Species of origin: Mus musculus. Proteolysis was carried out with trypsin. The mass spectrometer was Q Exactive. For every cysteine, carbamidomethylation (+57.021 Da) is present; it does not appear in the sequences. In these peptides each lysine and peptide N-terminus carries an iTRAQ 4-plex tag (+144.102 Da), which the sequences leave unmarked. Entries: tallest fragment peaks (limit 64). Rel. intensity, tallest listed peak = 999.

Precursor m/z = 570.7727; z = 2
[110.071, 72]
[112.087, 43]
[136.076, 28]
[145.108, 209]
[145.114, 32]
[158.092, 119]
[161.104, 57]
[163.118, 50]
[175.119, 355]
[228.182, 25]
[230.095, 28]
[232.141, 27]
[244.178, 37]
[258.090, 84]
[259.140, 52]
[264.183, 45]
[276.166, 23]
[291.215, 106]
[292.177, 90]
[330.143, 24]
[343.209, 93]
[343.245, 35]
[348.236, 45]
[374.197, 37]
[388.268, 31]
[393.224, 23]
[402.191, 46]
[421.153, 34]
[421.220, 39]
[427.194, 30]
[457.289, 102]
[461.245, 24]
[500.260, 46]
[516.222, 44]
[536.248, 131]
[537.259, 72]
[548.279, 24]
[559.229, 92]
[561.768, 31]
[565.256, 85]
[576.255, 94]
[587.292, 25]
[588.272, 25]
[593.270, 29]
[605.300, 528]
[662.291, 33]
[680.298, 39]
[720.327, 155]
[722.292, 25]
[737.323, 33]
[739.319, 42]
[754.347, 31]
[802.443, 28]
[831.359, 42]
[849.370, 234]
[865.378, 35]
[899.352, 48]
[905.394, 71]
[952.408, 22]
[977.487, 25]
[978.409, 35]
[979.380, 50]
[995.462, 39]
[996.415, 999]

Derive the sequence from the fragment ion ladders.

Precursor m/z = 570.7727, charge = 2+, neutral mass = 1139.531 Da.

Here is the y series, read from the C-terminus and starting from water plus a proton (19.018):
y1 175.119: +156.101 = R
y2 276.166: +101.047 = T
y4 461.245: +185.079 = a gap that may be A + N, or G + Q (this step gives no order)
y5 548.279: +87.034 = S
y6 605.300: +57.021 = G
y7 720.327: +115.027 = D
y8 849.370: +129.043 = E
From the last y ion to the intact peptide (MH+): 291.17 = F with the terminal +144.10

b fragments, read from the N-terminus, starting with one proton (1.007):
b1 292.177: +291.170 = F with the terminal +144.10
b2 421.220: +129.043 = E
b3 536.248: +115.028 = D
b4 593.270: +57.022 = G
b5 680.298: +87.028 = S
b6 737.323: +57.025 = G
b7 865.378: +128.055 = Q
From the last b ion to the whole peptide (MH+, less water): 257.15 = a gap that may be R + T (this step gives no order)

The sequence assigned to this spectrum is FEDGSGQTR, and its computed mass is 1139.533 Da.

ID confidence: 99%
Fragment annotation:
175.12 y1
276.17 y2
461.25 y4
548.28 y5
605.30 y6
720.33 y7
849.37 y8
292.18 b1
421.22 b2
536.25 b3
593.27 b4
680.30 b5
737.32 b6
865.38 b7
158.09 y1-NH3
259.14 y2-NH3
587.29 y6-H2O
588.27 y6-NH3
831.36 y8-H2O
662.29 b5-H2O
264.18 a1
393.22 a2
561.77 parent-H2O++
330.14 internal GSGQ
112.09 immonium R-NH3
145.11 intact tag